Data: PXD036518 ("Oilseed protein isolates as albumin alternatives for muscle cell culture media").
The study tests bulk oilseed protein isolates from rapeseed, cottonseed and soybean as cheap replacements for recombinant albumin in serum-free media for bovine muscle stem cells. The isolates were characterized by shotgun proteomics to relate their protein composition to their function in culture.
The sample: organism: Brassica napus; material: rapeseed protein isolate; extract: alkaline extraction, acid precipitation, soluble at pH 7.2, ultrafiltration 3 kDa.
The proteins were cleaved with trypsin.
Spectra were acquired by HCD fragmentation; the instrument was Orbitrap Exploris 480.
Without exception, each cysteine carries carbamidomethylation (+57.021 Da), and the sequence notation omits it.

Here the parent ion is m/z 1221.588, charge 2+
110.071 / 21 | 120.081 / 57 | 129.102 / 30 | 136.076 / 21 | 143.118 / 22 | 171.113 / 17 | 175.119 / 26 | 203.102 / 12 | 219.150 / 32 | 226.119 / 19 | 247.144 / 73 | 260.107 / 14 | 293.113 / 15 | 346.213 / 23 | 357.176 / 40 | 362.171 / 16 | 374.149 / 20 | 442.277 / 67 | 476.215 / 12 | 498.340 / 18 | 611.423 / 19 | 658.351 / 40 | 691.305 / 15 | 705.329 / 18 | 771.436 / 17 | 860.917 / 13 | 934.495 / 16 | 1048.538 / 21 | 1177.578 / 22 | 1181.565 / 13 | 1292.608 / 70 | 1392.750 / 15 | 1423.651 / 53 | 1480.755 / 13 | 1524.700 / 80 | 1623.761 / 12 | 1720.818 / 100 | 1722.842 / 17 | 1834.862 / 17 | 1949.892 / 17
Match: FVVFDNPVTMDENYLSEPVAR [very strong]
Formula: C110H164N26O35S; Matched intensity: 75%; Cleavages seen: 16 of 20; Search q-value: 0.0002; Source protein: Dirigent protein (BnaA02g21790D, A0A078GJA9); Taxon: Brassica napus; Neutral mass: 2441.161 Da; Order not shown by the fragments: F1-V2, S16-E17, P18-A20
What each peak is: 1720.818 is y15+, 1524.700 is y13+, 247.144 is b2+, 1292.608 is y11+, 442.277 is y4+, 120.081 is imm. F, 1423.651 is y12+, 658.351 is y6+, 219.150 is a2+, 175.119 is y1+, 346.213 is b3+, 143.118 is int VA-CO, 1177.578 is y10+, 136.076 is imm. Y, 1048.538 is y9+, 705.329 is b6-NH3+, 171.113 is int VA, 1949.892 is y17+, 771.436 is y7+, 1834.862 is y16+, 934.495 is y8+, 362.171 is int VFD, 860.917 is y15++, 1623.761 is y14+, 476.215 is int VFDN